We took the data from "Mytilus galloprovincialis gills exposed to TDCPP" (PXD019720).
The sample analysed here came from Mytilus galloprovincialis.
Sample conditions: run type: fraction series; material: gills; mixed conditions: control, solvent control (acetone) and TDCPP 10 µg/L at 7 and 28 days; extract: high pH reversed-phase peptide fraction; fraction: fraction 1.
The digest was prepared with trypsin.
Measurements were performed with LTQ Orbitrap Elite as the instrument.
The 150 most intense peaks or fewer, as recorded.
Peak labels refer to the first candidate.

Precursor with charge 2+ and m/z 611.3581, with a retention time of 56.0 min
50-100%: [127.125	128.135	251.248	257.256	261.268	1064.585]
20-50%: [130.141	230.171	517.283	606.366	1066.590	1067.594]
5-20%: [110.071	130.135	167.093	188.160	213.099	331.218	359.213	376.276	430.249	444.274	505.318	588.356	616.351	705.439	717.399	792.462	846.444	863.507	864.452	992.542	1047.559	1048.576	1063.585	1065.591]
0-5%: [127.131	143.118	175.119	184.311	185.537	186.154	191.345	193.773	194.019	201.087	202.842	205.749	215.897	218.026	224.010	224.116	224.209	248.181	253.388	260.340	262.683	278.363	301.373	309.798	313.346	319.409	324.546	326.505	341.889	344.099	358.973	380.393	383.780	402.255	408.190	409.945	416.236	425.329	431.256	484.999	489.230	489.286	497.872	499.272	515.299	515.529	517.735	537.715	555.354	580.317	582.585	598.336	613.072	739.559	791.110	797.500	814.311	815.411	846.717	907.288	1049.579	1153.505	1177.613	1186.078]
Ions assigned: 376.28: y1 +K(+229.16) | 505.32: y2 +E | 606.37: y3 +T | 705.44: y4 +V | 792.46: y5 +S | 863.51: y6 +A | 359.21: b1 +(+229.16)-E | 430.25: b2 +A | 517.28: b3 +S | 616.35: b4 +V | 717.40: b5 +T | 846.44: b6 +E | 588.36: y3-H2O | 499.27: b3-H2O | 598.34: b4-H2O | 331.22: a1 | 402.26: a2 | 489.29: a3 | 230.17: tag ion | 127.13: reporter | 127.13: reporter | 128.14: reporter | 130.14: reporter | 130.14: reporter | 431.26: b2 13C
Rank 1: (+229.16)-EASVTEK(+229.16)
Probability correct: 99%
PTMs: a TMT 6/10/11-plex tag on the N-terminus and a TMT 6/10/11-plex tag on K7 | Elemental formula: C47[13C]8H94N10[15N]2O18 | Theoretical neutral mass: 1220.7018 Da | Explained intensity: 40% | Organism: Mytilus galloprovincialis